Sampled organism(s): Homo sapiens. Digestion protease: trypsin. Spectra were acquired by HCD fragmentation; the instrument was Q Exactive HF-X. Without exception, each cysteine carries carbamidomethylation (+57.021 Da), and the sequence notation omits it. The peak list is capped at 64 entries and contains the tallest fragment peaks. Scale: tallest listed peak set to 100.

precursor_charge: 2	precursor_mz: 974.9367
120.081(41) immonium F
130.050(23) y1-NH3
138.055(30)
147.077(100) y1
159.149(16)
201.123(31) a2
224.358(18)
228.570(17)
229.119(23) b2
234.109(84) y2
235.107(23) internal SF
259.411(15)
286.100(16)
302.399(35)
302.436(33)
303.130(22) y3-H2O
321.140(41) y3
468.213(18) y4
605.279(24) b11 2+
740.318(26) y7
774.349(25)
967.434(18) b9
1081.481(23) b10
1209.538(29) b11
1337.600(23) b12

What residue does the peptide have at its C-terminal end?
Q = glutamine.

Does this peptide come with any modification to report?
Negative.

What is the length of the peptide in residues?
Residues: 18.

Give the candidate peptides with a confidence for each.
DLTSLGHNENQQGSFSSQ [99%]

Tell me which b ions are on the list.
b2, b9, b10, b11 and b12.

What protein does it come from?
Complement component C6 (C6, P13671), residues 257 to 274.